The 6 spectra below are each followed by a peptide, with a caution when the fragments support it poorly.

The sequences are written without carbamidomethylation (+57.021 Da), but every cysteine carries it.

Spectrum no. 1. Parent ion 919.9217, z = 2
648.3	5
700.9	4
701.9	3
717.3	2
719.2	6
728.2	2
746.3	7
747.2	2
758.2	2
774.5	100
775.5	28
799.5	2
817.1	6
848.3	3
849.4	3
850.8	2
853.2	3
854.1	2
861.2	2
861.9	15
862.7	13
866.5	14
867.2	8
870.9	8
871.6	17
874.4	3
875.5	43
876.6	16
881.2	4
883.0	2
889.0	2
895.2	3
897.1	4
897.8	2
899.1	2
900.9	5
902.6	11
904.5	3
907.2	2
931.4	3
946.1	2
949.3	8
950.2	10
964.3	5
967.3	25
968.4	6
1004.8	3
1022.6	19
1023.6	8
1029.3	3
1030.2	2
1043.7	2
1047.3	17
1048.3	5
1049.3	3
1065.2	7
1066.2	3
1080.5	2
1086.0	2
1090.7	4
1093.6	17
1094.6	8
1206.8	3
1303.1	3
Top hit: SYS[+79.9663]TNLAFTPPEYLR [0.50] or S[+79.9663]YSTNLAFTPPEYLR [0.20] or SYST[+79.9663]NLAFTPPEYLR [0.15]
Annotated peaks for the first candidate:
648.3	5	b6-H3PO4
700.9	4	?
701.9	3	?
717.3	2	?
719.2	6	b7-H3PO4
728.2	2	?
746.3	7	b6
747.2	2	b6 isotope
758.2	2	?
774.5	100	y6
775.5	28	y6 isotope
799.5	2	?
817.1	6	?
848.3	3	?
849.4	3	?
850.8	2	?
853.2	3	?
854.1	2	?
861.2	2	?
861.9	15	?
862.7	13	?
866.5	14	b8-H3PO4
867.2	8	?
870.9	8	?
871.6	17	?
874.4	3	?
875.5	43	y7
876.6	16	?
881.2	4	?
883.0	2	?
889.0	2	?
895.2	3	?
897.1	4	?
897.8	2	?
899.1	2	?
900.9	5	?
902.6	11	?
904.5	3	?
907.2	2	?
931.4	3	?
946.1	2	?
949.3	8	?
950.2	10	?
964.3	5	b8
967.3	25	b9-H3PO4
968.4	6	b9-H3PO4 isotope
1004.8	3	?
1022.6	19	y8
1023.6	8	y8 isotope
1029.3	3	?
1030.2	2	?
1043.7	2	?
1047.3	17	b9-H2O
1048.3	5	b9-H2O isotope
1049.3	3	?
1065.2	7	?
1066.2	3	?
1080.5	2	?
1086.0	2	?
1090.7	4	?
1093.6	17	y9
1094.6	8	y9 isotope
1206.8	3	y10
1303.1	3	?

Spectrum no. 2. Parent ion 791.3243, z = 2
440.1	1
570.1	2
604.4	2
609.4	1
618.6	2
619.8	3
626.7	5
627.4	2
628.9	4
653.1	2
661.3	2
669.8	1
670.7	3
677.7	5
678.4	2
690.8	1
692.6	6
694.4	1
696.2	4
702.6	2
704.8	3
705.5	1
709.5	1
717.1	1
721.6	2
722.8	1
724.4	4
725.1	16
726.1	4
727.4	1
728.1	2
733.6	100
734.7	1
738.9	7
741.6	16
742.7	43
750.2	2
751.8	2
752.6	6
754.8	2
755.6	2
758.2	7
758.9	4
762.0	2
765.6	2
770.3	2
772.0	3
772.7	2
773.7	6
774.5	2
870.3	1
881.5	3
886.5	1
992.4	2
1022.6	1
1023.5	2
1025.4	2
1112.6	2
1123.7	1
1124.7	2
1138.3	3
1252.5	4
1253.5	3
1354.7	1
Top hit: NLSEDHGKEIES[+79.9663]SG [0.65] or NLSEDHGKEIESS[+79.9663]G [0.30]
Annotated peaks for the first candidate:
440.1	1	?
570.1	2	?
604.4	2	?
609.4	1	?
618.6	2	?
619.8	3	?
626.7	5	?
627.4	2	?
628.9	4	y12-H3PO4²⁺
653.1	2	?
661.3	2	?
669.8	1	?
670.7	3	?
677.7	5	y12²⁺
678.4	2	?
690.8	1	?
692.6	6	?
694.4	1	?
696.2	4	b6
702.6	2	?
704.8	3	b13-H3PO4²⁺
705.5	1	?
709.5	1	?
717.1	1	?
721.6	2	?
722.8	1	?
724.4	4	?
725.1	16	y13-H2O²⁺ or a7
726.1	4	?
727.4	1	?
728.1	2	?
733.6	100	?
734.7	1	?
738.9	7	?
741.6	16	?
742.7	43	prec-H3PO4²⁺
750.2	2	?
751.8	2	?
752.6	6	?
754.8	2	?
755.6	2	?
758.2	7	?
758.9	4	?
762.0	2	?
765.6	2	?
770.3	2	?
772.0	3	?
772.7	2	?
773.7	6	?
774.5	2	?
870.3	1	?
881.5	3	b8
886.5	1	?
992.4	2	b9-H2O
1022.6	1	?
1023.5	2	?
1025.4	2	?
1112.6	2	?
1123.7	1	?
1124.7	2	?
1138.3	3	y10
1252.5	4	b11
1253.5	3	b11 isotope
1354.7	1	?

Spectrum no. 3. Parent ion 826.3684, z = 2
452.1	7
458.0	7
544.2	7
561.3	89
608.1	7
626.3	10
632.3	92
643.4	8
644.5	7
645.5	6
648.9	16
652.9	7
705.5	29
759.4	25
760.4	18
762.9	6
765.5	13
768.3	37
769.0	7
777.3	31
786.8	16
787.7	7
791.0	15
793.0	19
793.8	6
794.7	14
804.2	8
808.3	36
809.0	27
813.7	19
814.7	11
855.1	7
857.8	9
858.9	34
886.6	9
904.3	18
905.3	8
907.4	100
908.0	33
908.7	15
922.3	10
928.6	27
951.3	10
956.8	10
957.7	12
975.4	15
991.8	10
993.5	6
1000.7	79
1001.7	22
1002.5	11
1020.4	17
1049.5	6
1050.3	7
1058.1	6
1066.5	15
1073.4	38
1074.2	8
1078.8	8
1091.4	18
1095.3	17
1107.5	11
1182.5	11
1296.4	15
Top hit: EILNSS[+79.9663]PAQAPSRDS [0.95]
Precursor error: -1.7 ppm
Bond coverage: 7 of 14
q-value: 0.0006
Order not fixed by the main ion series: E1-I2, P7-Q9, P11-S15
Annotated peaks:
452.1	7	b4-H2O
458.0	7	?
544.2	7	y5-NH3
561.3	89	y5
608.1	7	?
626.3	10	b6-H3PO4
632.3	92	y6
643.4	8	?
644.5	7	?
645.5	6	?
648.9	16	y12²⁺
652.9	7	?
705.5	29	y13²⁺
759.4	25	?
760.4	18	?
762.9	6	?
765.5	13	?
768.3	37	?
769.0	7	?
777.3	31	prec-H3PO4²⁺
786.8	16	?
787.7	7	?
791.0	15	?
793.0	19	?
793.8	6	?
794.7	14	?
804.2	8	b7-NH3
808.3	36	?
809.0	27	?
813.7	19	?
814.7	11	?
855.1	7	?
857.8	9	?
858.9	34	?
886.6	9	?
904.3	18	?
905.3	8	?
907.4	100	?
908.0	33	?
908.7	15	?
922.3	10	?
928.6	27	y9
951.3	10	?
956.8	10	?
957.7	12	?
975.4	15	?
991.8	10	?
993.5	6	b10-H3PO4
1000.7	79	?
1001.7	22	?
1002.5	11	?
1020.4	17	b9
1049.5	6	?
1050.3	7	?
1058.1	6	?
1066.5	15	?
1073.4	38	b10-H2O
1074.2	8	b10-H2O isotope
1078.8	8	?
1091.4	18	b10
1095.3	17	y10
1107.5	11	?
1182.5	11	y11
1296.4	15	y12

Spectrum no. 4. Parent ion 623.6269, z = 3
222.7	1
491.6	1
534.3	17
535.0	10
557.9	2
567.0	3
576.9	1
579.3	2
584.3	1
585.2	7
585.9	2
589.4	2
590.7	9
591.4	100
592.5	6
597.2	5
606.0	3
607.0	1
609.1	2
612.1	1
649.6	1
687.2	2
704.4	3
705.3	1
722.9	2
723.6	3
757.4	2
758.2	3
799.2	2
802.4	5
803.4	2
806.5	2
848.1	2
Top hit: TRS[+79.9663]FDDSPPAAAELRR [0.90]
Precursor error: +0.6 ppm
Bond coverage: 3 of 15
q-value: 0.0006
Order not fixed by the main ion series: T1-D5, S7-R15
Annotated peaks:
222.7	1	?
491.6	1	?
534.3	17	y10²⁺
535.0	10	?
557.9	2	?
567.0	3	?
576.9	1	?
579.3	2	?
584.3	1	?
585.2	7	?
585.9	2	?
589.4	2	?
590.7	9	?
591.4	100	prec-H3PO4³⁺
592.5	6	?
597.2	5	?
606.0	3	?
607.0	1	?
609.1	2	?
612.1	1	?
649.6	1	?
687.2	2	b5
704.4	3	?
705.3	1	?
722.9	2	?
723.6	3	?
757.4	2	?
758.2	3	?
799.2	2	b15-H3PO4²⁺
802.4	5	b6
803.4	2	b6 isotope
806.5	2	?
848.1	2	b15²⁺

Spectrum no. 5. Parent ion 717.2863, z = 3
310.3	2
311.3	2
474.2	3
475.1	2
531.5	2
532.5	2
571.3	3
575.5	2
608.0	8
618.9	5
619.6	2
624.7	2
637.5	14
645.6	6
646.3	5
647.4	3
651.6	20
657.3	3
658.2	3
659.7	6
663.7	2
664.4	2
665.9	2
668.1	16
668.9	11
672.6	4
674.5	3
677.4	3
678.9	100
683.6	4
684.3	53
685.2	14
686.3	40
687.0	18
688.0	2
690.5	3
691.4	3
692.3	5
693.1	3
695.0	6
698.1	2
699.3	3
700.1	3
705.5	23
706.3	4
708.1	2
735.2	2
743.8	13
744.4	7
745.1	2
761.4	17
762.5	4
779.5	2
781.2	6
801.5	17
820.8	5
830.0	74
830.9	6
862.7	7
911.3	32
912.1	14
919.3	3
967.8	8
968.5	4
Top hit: QSIYGDDPDEESDS[+79.9663]GAKEK [0.55] or QSIYGDDPDEES[+79.9663]DSGAKEK [0.40]
Annotated peaks for the first candidate:
310.3	2	?
311.3	2	?
474.2	3	b4-H2O
475.1	2	?
531.5	2	?
532.5	2	?
571.3	3	?
575.5	2	?
608.0	8	y16³⁺
618.9	5	?
619.6	2	?
624.7	2	?
637.5	14	y12-H3PO4²⁺ or y11²⁺
645.6	6	?
646.3	5	b6-H2O
647.4	3	?
651.6	20	?
657.3	3	?
658.2	3	?
659.7	6	?
663.7	2	?
664.4	2	b6
665.9	2	?
668.1	16	?
668.9	11	b12²⁺
672.6	4	?
674.5	3	?
677.4	3	?
678.9	100	?
683.6	4	?
684.3	53	prec-H3PO4³⁺
685.2	14	?
686.3	40	y12²⁺
687.0	18	?
688.0	2	?
690.5	3	?
691.4	3	?
692.3	5	?
693.1	3	?
695.0	6	?
698.1	2	?
699.3	3	y6
700.1	3	?
705.5	23	?
706.3	4	?
708.1	2	?
735.2	2	?
743.8	13	y13²⁺
744.4	7	?
745.1	2	?
761.4	17	?
762.5	4	?
779.5	2	?
781.2	6	?
801.5	17	y14²⁺
820.8	5	?
830.0	74	y15²⁺
830.9	6	?
862.7	7	?
911.3	32	y16²⁺
912.1	14	?
919.3	3	?
967.8	8	?
968.5	4	?

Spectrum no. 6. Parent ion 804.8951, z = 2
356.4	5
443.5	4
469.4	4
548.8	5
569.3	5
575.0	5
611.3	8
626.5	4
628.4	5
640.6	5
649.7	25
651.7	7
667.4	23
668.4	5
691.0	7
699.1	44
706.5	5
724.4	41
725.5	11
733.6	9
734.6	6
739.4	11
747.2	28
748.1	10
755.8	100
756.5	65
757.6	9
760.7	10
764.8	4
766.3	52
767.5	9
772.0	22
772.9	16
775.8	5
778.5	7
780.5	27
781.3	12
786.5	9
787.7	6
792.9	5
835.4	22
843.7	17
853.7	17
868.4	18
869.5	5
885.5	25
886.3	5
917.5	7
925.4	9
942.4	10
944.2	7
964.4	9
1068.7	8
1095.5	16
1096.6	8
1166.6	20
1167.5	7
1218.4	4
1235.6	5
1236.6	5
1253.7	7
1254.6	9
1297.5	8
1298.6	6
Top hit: IVVMANQEGPTIT[+79.9663]R [0.98]
Precursor error: +0.9 ppm
Bond coverage: 8 of 13
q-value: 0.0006
Order not fixed by the main ion series: I1-V2, Q7-E8, P10-I12, T13-R14
Annotated peaks:
356.4	5	?
443.5	4	?
469.4	4	?
548.8	5	?
569.3	5	y5-H3PO4
575.0	5	?
611.3	8	b6-NH3
626.5	4	y6-H3PO4
628.4	5	b6
640.6	5	?
649.7	25	?
651.7	7	?
667.4	23	y5
668.4	5	y5 isotope
691.0	7	?
699.1	44	y12²⁺
706.5	5	?
724.4	41	y6
725.5	11	y6 isotope
733.6	9	?
734.6	6	?
739.4	11	b7-NH3
747.2	28	?
748.1	10	?
755.8	100	prec-H3PO4²⁺
756.5	65	?
757.6	9	?
760.7	10	?
764.8	4	?
766.3	52	?
767.5	9	?
772.0	22	?
772.9	16	?
775.8	5	?
778.5	7	?
780.5	27	?
781.3	12	?
786.5	9	?
787.7	6	?
792.9	5	?
835.4	22	y7-H2O
843.7	17	?
853.7	17	?
868.4	18	b8-NH3
869.5	5	b8-NH3 isotope
885.5	25	b8
886.3	5	b8 isotope
917.5	7	?
925.4	9	?
942.4	10	b9
944.2	7	?
964.4	9	y8-NH3
1068.7	8	?
1095.5	16	y9
1096.6	8	y9 isotope
1166.6	20	y10
1167.5	7	y10 isotope
1218.4	4	?
1235.6	5	b12-H2O
1236.6	5	b12-NH3
1253.7	7	b12
1254.6	9	?
1297.5	8	y11
1298.6	6	?

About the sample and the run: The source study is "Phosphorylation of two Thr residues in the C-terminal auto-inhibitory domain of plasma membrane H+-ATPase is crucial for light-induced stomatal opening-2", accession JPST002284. Sample: Arabidopsis thaliana. Phosphoproteome analysis of Arabidopsis guard cell protoplasts from wild type and phot1-5 phot2-1 mutant, kept under red light with or without a blue light pulse. The aim is to find which H+-ATPase sites are phosphorylated in response to blue light in a phototropin-dependent way. Peptides were generated by digestion with trypsin. Spectra from LTQ Orbitrap. Expect fragment mass errors of up to 0.5 m/z.